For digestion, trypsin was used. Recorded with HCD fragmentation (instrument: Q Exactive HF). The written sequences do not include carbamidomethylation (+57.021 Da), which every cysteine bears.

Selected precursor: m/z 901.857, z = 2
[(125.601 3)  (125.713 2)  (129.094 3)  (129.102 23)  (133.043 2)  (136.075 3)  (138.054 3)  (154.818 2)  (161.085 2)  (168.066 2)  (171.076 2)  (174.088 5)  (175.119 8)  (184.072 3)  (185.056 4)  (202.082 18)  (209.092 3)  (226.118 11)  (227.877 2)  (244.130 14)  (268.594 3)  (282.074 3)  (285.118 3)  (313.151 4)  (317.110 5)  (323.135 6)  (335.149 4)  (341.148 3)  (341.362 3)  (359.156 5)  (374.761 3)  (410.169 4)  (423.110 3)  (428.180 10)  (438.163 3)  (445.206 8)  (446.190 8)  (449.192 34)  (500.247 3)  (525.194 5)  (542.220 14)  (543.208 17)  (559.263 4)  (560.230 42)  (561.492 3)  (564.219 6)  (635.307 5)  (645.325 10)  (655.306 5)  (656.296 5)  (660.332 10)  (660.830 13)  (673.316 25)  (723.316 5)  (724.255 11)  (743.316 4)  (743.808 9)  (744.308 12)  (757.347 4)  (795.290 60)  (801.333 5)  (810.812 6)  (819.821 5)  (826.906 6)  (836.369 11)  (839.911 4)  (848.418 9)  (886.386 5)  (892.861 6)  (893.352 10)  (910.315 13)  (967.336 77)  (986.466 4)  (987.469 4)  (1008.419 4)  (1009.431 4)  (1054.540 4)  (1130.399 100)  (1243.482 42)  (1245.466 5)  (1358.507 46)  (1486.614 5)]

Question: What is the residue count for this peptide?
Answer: It has 15 residues.

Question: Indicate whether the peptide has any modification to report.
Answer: No, there is none to report.

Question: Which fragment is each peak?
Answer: 1130.40 = y9, 967.34 = y8, 795.29 = y6, 1358.51 = y11, 560.23 = b5, 1243.48 = y10, 449.19 = y3, 673.32 = b6, 202.08 = b2, 543.21 = b5-NH3, 542.22 = b5-H2O, 244.13 = internal DK, 910.32 = y7, 744.31 = y12²⁺+i, 724.26 = y5, 836.37 = b7, 893.35 = precursor-NH3²⁺, 428.18 = b4-NH3, 645.33 = a6, 743.81 = y12²⁺, 446.19 = internal SDKD, 445.21 = b4, 175.12 = y1, 564.22 = y4, 892.86 = precursor-H2O²⁺, 317.11 = b3, 655.31 = b6-H2O, 656.30 = b6-NH3, 359.16 = internal DKD, 174.09 = a2, 1486.61 = y12, 1009.43 = b9+i, 1008.42 = b9, 335.15 = y2, 185.06 = b2-NH3, 184.07 = b2-H2O, 136.08 = imm Y, 133.04 = imm C(cam)

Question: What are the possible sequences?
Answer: NSDKDIYGDACDNCR (very high)

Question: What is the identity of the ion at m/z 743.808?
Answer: m/z 743.808 is due to y12²⁺, that is, the last 12 residues (KDIYGDACDNCR), charge 2+.

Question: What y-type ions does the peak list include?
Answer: y1, y2, y3, y4, y5, y6, y7, y8, y9, y10, y11 and y12.

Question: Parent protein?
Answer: Thrombospondin-4 (THBS4, A0A8D1EN72), residues 548 to 562; it is shared, with other genes numbering 1.

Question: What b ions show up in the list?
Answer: b2, b3, b4, b5, b6, b7 and b9.